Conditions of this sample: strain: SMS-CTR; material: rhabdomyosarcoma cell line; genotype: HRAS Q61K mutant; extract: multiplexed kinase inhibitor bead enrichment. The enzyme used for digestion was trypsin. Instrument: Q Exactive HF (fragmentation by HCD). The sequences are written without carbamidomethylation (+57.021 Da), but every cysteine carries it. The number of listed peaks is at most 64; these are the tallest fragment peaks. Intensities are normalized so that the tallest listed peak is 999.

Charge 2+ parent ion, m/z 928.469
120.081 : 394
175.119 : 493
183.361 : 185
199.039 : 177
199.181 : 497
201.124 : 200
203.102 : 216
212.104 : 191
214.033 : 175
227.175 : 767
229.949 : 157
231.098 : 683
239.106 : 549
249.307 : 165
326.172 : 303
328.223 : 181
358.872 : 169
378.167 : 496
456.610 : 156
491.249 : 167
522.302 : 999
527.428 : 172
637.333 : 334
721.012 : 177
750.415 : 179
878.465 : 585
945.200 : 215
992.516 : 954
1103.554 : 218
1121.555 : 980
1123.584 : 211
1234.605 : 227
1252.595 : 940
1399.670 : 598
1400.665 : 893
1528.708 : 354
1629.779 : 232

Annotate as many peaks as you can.
175.119 y1, 522.302 y4, 637.333 y5, 750.415 y6, 878.465 y8, 992.516 y9, 1121.555 y10, 1252.595 y11, 1399.670 y12, 1528.708 y13, 227.175 b2, 328.223 b3, 1103.554 y10-H2O, 199.181 a2, 203.102 internal-TE-CO, 231.098 internal-TE, 378.167 internal-TEF, 491.249 internal-LTEF, 120.081 imm(F), 1400.665 y12 iso1

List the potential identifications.
ILTEFMENGALDSFLR
Confidence in the match: high, 85%
Alternative assignments: IITEFMENGALDSFLR [very low, 15%]

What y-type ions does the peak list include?
y1, y4, y5, y6, y8, y9, y10, y11, y12 and y13.

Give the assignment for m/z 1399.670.
m/z 1399.670, ion y12, the last 12 residues (FMENGALDSFLR), charge 1+.

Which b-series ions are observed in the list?
b2 and b3.

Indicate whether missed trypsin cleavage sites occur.
Missed cleavages: none.